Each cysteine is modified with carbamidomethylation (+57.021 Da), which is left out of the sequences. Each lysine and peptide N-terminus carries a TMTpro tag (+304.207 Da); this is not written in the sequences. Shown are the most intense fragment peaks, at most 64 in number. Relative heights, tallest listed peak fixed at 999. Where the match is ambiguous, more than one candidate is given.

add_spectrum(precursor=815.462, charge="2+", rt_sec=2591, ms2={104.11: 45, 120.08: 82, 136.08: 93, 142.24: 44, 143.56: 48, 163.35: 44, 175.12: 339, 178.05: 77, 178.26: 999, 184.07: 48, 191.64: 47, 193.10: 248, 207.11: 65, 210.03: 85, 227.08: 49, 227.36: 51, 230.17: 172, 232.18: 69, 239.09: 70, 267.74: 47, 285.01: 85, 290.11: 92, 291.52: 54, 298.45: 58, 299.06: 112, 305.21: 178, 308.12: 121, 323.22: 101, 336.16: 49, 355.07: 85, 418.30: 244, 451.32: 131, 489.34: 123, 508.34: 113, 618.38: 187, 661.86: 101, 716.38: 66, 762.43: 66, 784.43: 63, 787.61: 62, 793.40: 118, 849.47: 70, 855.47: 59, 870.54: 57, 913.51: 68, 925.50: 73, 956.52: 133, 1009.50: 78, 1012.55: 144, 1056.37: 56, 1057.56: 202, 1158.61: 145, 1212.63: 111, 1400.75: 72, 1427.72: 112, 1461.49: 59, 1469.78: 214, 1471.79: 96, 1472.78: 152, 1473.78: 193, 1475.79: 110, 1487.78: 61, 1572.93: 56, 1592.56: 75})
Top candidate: LAESGSCLGK (very strong, 99%)
Mods: only the fixed ones
Formula: C57[13C]14H122N14[15N]4O22S
Monoisotopic mass: 1628.9053 Da
Explained intensity: 21%
Source protein: FAD synthase (Flad1, Q8R123)
Location: 274-283
Protein's organism: Mus musculus
Measured neutral mass: 1628.909 Da
Explained peaks: 305.21: cleaved tag; 418.30: b1+; 451.32: y1+; 489.34: b2+; 508.34: y2+; 618.38: b3+; 762.43: b5+; 849.47: b6+; 925.50: y6+; 1009.50: b7+; 1012.55: y7+; 1212.63: y9+

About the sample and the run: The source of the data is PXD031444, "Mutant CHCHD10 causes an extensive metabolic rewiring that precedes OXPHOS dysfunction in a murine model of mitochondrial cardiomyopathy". Sampled organism(s): Mus musculus. The digest was prepared with trypsin. Instrument used: Orbitrap Fusion Lumos. Fragmentation used: HCD.